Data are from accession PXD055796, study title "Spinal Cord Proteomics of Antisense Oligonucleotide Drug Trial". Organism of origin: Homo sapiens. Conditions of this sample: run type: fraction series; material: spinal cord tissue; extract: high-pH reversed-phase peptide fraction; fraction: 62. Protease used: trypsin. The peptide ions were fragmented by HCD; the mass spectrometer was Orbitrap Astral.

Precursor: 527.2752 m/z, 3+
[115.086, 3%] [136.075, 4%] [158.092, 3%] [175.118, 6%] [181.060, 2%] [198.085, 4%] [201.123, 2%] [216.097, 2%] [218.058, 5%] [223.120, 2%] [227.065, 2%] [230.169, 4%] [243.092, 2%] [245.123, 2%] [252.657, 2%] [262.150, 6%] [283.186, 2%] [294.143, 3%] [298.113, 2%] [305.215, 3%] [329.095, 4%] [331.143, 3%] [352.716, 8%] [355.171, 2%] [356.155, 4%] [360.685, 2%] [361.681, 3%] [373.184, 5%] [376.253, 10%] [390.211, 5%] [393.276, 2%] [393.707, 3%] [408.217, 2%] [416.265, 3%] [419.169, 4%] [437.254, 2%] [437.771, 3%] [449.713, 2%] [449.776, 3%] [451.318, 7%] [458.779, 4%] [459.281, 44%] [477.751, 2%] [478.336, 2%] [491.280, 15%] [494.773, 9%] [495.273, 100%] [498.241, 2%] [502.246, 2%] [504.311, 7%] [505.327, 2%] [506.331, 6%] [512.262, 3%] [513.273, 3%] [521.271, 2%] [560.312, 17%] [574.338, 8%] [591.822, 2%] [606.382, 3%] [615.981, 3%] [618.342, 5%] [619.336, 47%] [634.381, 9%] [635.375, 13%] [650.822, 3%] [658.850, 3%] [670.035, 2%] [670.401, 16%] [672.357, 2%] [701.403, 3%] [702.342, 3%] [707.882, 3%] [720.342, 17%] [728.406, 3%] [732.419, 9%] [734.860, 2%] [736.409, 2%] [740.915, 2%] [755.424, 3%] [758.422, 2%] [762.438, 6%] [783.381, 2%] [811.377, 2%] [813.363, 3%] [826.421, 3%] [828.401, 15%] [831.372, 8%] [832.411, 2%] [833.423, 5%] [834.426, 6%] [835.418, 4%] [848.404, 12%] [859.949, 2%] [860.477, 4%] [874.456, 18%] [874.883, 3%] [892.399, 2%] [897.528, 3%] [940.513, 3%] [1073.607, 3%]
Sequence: [+304.2071]-AQDIQC[+57.0215]GLQSR (confidence 99%)
Monoisotopic mass: 1578.8109 Da; Bonds covered: 9 of 10; Protein match: NudC domain-containing protein 2 (NUDCD2, Q8WVJ2)
Fragment matches:
y1-NH3 158.092
y1 175.118
y2-NH3 245.123
y2 262.150
whole tag 305.215
internal C[+57.0215]GL 331.143
y3-NH3 373.184
b1 376.253
y3 390.211
b2 504.311
precursor-H2O^3+ 521.271
y5 560.312
b3 619.336
y6-H2O 702.342
y6 720.342
b4 732.419
y7-NH3 831.372
y7 848.404
b5 860.477